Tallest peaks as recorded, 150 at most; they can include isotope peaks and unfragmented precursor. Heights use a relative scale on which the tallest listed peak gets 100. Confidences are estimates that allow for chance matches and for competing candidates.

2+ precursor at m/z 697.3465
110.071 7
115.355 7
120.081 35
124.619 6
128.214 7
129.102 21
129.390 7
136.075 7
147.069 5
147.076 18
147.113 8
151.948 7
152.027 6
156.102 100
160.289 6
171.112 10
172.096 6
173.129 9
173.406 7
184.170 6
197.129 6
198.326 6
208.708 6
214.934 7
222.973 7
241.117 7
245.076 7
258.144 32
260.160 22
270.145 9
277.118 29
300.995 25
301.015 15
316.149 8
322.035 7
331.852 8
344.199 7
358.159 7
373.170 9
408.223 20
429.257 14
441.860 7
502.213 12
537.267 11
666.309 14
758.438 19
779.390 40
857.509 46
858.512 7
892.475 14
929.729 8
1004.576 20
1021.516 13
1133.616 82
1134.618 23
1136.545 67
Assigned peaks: 147.11 is y1 +K, 408.22 is y3 +FN, 537.27 is y4 +E, 666.31 is y5 +E, 779.39 is y6 +L, 892.48 is y7 +I, 1021.52 is y8 +E, 1136.55 is y9 +D, 258.14 is b2 +GK(+72.02), 373.17 is b3 +D, 502.21 is b4 +E, 129.10 is y1-H2O, 241.12 is b2-NH3, 358.16 is internal DEI, 120.08 is imm. F
Possible peptides:
- GK(+72.02)DEILEEFNK (confidence 90%)
Chemical formula: C61H96N14O23
Calculated mass: 1392.6773 Da
Precursor mass error: +0.8 ppm
Share of listed intensity explained: 34%
Bond coverage: 8 of 10
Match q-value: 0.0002

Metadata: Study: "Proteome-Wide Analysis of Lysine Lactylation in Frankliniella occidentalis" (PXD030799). The material is from Frankliniella sp. BIOUG14947-G11. Sample details: material: whole insect; extract: anti-lactyllysine immunoaffinity enrichment. The peptides result from digestion with trypsin. Data were collected with HCD fragmentation on Q Exactive HF.